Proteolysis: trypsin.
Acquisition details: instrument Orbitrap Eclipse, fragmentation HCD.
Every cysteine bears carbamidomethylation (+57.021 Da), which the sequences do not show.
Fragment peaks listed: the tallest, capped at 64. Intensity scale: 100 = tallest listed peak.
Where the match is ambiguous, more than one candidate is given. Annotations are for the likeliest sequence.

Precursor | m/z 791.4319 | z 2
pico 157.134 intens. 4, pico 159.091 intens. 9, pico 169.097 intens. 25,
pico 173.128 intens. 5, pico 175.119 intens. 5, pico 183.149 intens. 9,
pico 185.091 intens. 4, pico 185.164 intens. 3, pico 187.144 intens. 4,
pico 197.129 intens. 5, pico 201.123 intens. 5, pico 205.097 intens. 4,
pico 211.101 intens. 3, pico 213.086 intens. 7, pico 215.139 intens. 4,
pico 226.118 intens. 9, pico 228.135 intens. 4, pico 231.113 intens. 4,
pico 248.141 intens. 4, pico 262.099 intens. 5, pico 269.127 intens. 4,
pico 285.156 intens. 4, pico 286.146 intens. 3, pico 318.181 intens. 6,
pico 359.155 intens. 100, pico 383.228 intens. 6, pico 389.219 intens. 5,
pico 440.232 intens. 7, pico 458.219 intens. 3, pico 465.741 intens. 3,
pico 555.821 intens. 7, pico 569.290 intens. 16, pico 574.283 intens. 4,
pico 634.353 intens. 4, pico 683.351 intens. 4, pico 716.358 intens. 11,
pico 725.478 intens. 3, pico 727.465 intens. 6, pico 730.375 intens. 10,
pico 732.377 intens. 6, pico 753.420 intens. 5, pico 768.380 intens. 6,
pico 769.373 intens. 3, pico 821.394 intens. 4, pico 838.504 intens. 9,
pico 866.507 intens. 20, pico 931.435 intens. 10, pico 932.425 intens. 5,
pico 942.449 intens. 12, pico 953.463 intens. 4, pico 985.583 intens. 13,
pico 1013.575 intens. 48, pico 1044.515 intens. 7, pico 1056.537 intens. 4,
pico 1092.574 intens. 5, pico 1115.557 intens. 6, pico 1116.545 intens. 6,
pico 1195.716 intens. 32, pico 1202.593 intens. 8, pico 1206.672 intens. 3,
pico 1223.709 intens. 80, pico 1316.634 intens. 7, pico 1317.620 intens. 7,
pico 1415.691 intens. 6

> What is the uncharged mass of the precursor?
1580.849 Da, from (m/z − 1.00728) × 2.

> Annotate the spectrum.
y3 +AGD 262.099, y4 +P 359.155, y6 +PL 569.290, y7 +F 716.358, b2 +ER 286.146, b7 753.420, b8 +I 866.507, b9 +F 1013.575, b10 2+ +P 555.821, b11 +L 1223.709, b2-NH3 269.127, b11-NH3 1206.672, a9 985.583, a11 1195.716, int(PA) 169.097, int(IS-CO) 173.128, int(IS) 201.123, int(PAG) 226.118, int(GIF) 318.181

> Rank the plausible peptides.
  ERPISLGIFPLPAGD	0.99